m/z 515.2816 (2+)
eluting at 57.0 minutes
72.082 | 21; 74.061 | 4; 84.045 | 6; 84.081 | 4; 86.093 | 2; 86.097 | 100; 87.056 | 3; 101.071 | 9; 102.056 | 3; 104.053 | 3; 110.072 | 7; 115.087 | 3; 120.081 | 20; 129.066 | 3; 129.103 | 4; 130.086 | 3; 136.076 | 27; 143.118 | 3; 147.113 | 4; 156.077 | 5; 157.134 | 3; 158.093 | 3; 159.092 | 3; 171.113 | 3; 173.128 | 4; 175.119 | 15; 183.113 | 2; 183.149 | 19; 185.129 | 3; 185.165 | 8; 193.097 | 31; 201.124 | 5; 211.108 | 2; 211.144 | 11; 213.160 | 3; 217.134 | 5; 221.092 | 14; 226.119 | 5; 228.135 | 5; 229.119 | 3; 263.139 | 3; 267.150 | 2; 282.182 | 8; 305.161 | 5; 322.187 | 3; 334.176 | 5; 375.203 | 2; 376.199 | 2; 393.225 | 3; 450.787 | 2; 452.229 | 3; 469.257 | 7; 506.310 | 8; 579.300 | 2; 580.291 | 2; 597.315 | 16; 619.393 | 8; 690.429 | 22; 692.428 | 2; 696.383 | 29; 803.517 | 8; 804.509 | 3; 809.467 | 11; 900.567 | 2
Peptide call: GYIVQFFR (99%)
Mods: none | Theoretical neutral mass: 1028.5444 Da | Precursor mass error: +4.2 ppm | Intensity explained: 65% | Backbone bonds with an ion: 6 of 7 | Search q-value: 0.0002 | Measured neutral mass: 1028.549 Da | Order not shown by the fragments: G1-Y2
Marked peaks: imm. V 72.082 | imm. Q-NH3 84.045 | imm. L/I 86.097 | imm. Q 101.071 | imm. F 120.081 | imm. Y 136.076 | y1-NH3 158.093 | y1 175.119 | int IV-CO 185.165 | a2 193.097 | int IV 213.160 | b2 221.092 | int VQ 228.135 | y2-NH3 305.161 | y2 322.187 | b3 334.176 | int VQF 375.203 | y3-NH3 452.229 | y3 469.257 | y4-H2O 579.300 | y4-NH3 580.291 | y4 597.315 | y5 696.383 | y6 809.467
Probably mixed in: GAPLAIIAFR [z=2] - b2 129.066 | b3 226.119 | y3 393.225 | y4 506.310 | y5 619.393 | y6 690.429 | y7 803.517 | y8 900.567

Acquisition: The proteins had been digested by trypsin. MS2 fragmentation method: HCD.